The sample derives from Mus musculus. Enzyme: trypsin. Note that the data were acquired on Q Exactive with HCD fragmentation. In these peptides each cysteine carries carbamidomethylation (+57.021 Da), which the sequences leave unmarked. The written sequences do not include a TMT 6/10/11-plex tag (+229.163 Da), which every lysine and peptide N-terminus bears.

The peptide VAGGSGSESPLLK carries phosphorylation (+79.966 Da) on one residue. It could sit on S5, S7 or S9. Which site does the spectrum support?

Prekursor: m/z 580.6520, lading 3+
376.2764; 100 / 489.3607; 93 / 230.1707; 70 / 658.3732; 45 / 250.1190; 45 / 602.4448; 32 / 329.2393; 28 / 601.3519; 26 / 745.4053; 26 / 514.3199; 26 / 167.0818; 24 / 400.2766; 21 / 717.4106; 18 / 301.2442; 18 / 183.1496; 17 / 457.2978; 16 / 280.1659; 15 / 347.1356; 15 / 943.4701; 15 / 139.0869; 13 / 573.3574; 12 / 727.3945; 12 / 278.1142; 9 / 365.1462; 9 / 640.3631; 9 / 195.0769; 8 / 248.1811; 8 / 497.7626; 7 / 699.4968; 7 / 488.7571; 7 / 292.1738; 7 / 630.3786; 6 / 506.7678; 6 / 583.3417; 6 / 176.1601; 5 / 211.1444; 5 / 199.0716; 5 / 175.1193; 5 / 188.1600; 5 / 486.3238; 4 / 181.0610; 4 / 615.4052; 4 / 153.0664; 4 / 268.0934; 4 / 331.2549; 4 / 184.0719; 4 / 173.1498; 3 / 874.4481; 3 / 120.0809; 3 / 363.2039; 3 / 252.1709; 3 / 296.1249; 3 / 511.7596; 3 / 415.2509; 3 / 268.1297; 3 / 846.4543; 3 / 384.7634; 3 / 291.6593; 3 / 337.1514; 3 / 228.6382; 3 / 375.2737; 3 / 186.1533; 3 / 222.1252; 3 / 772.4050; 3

ion(s): b7 at 745.4053 and b8 at 874.4481 | fits: S9 | does not fit: S7. The fragment evidence, b5 at 601.3519, b6 at 658.3732 and b7 at 745.4053, agrees with S9 but not with S5. Modified at S9: VAGGSGSES[+79.9663]PLLK.

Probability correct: 99%
Peak identities:
  183.1496 PL-CO internal
  211.1444 PL internal
  230.1707 intact tag
  301.2442 a1
  329.2393 b1
  376.2764 y1
  384.7634 y5-H3PO4++
  400.2766 b2
  457.2978 b3
  486.3238 a4
  489.3607 y2
  514.3199 b4
  573.3574 a5
  583.3417 b5-H2O
  601.3519 b5
  602.4448 y3
  630.3786 a6
  640.3631 b6-H2O
  658.3732 b6
  699.4968 y4
  717.4106 a7
  727.3945 b7-H2O
  745.4053 b7
  846.4543 a8
  874.4481 b8
  943.4701 b9-H3PO4